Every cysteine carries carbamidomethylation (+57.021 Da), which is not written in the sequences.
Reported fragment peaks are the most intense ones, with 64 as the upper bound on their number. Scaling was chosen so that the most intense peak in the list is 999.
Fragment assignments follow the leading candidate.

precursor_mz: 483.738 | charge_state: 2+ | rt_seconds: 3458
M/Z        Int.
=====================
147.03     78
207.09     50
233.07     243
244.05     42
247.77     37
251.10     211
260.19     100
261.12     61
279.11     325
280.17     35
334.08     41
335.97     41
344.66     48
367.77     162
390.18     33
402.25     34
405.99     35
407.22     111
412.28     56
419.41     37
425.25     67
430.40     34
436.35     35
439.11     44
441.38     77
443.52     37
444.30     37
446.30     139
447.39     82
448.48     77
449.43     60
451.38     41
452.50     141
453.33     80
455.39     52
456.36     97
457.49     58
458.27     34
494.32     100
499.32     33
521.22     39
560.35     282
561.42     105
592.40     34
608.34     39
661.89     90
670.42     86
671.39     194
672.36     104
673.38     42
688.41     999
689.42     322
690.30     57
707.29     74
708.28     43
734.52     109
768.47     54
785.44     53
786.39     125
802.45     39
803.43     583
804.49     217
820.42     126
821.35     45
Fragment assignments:
ion	m/z
y_2	260.19
y_3	446.30
y_4	560.35
y_5	688.41
y_6	803.43
y_6^2+	402.25
b_2	279.11
b_3	407.22
b_4	521.22
b_5	707.29
b_6	820.42
y_5-H2O	670.42
y_5-NH3	671.39
y_6-H2O	785.44
y_6-NH3	786.39
b_3-NH3	390.18
b_6-H2O	802.45
a_2	251.10
y_4 isotope	561.42
y_5-NH3 isotope	672.36
y_5 isotope	689.42
b_5 isotope	708.28
y_6 isotope	804.49
b_6 isotope	821.35
Ranked matches:
* YDQNWLK, very strong
Share of listed intensity explained: 63%
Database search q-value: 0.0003
Protein: Glutamate--tRNA ligase (gltX, Q601G1)
Position in protein: 130-136
Observed mass: 965.461 Da
Order not shown by the fragments: none

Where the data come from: The study covers Mesomycoplasma hyopneumoniae 232 and Mycoplasma feriruminatoris. Protease used: trypsin. Acquisition: CID on LTQ Orbitrap Velos. Low-resolution MS/MS; allow 0.5 m/z on fragment masses.